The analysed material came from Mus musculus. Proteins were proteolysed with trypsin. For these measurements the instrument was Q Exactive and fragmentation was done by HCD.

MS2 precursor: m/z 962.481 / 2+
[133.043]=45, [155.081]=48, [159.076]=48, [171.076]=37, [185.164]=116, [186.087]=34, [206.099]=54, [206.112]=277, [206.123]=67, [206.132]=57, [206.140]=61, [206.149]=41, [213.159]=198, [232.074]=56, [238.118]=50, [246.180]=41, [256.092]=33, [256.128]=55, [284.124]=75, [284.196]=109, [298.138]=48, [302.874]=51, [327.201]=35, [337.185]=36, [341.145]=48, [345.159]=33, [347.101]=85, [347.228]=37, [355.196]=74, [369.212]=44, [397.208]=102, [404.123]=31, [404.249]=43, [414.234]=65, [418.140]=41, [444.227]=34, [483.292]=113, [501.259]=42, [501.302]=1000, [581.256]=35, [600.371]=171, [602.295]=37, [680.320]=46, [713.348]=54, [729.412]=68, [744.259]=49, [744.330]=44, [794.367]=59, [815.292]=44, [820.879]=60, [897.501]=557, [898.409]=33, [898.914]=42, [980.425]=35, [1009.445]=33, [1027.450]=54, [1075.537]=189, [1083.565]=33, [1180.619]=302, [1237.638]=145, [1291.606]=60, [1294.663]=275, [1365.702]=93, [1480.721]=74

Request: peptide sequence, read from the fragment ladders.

With m/z 962.481 and charge 2+, the precursor has a neutral mass of 1922.947 Da.

y series, C-terminal residue first, counted from water plus a proton (19.018):
y2 246.180: +227.162 = a gap that fits K + V (order open)
y3 347.228: +101.048 = T
y4 404.249: +57.021 = G
y5 501.302: +97.053 = P
y6 600.371: +99.069 = V
y7 729.412: +129.041 = E
y9 897.501: +168.089 = a gap that fits A + P (order open)
y? 1083.565: +186.064 = a gap that fits W, or A + D, or E + G (order open)
y? 1180.619: +97.054 = P
y? 1237.638: +57.019 = G
y? 1294.663: +57.025 = G
y? 1365.702: +71.039 = A
y? 1480.721: +115.019 = tentatively D
Spacing between the final y ion and MH+: 443.23 = a gap (residues unknown)

The b-ion series, read from the N-terminus, with a start of 1.007 (one proton):
b2 213.159: +212.152 = a gap that fits L/I + V (order open)
b3 284.196: +71.037 = A
b4 444.227: +160.031 = C(+57.02)
b? 744.330: +300.103 = a gap that fits H + Y, or N + W (order open)
b? 898.409: +154.079 = a gap that fits G + P (order open)
b? 1027.450: +129.041 = E

The complement of y 1083.565 lies 57.01 from b 898.409: G

These steps get as far as <212.152>AC[Carbamidomethyl]<115.019>AGGPGE<168.089>EVPGT<227.162>, leaving the gaps open.

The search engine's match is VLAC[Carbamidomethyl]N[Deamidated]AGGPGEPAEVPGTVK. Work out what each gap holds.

Gap 212.152 -> VL (212.152)
Gap 115.019 -> N[Deamidated] (115.027)
Gap 168.089 -> PA (168.090)
Gap 227.162 -> VK (227.163)
Whole peptide: calculated 1922.941 Da, measured 1922.947.

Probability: 0.99
Fragment matches:
| m/z | ion |
|---|---|
| 246.18 | y2 |
| 347.23 | y3 |
| 404.25 | y4 |
| 501.30 | y5 |
| 600.37 | y6 |
| 729.41 | y7 |
| 897.50 | y9 |
| 1083.57 | y11 |
| 1180.62 | y12 |
| 1237.64 | y13 |
| 1294.66 | y14 |
| 1365.70 | y15 |
| 1480.72 | y16 |
| 820.88 | y17(2+) |
| 213.16 | b2 |
| 284.20 | b3 |
| 444.23 | b4 |
| 744.33 | b8 |
| 898.41 | b10 |
| 1027.45 | b11 |
| 483.29 | y5-H2O |
| 1009.45 | b11-H2O |
| 185.16 | a2 |
| 155.08 | int. GP |
| 159.08 | int. GT |
| 186.09 | int. AGG |
| 232.07 | int. AC[Carbamidomethyl] |
| 238.12 | int. PGT-H2O |
| 256.13 | int. PGT |
| 284.12 | int. PGE |
| 298.14 | int. EPA |
| 341.15 | int. GPGE |
| 345.16 | int. LAC[Carbamidomethyl] |
| 347.10 | int. AC[Carbamidomethyl]N[Deamidated] |
| 355.20 | int. VPGT |
| 397.21 | int. PAEV |
| 404.12 | int. C[Carbamidomethyl]N[Deamidated]AG |
| 418.14 | int. AC[Carbamidomethyl]N[Deamidated]A |
| 581.26 | int. PGEPAE |
| 133.04 | imm. C(cam) |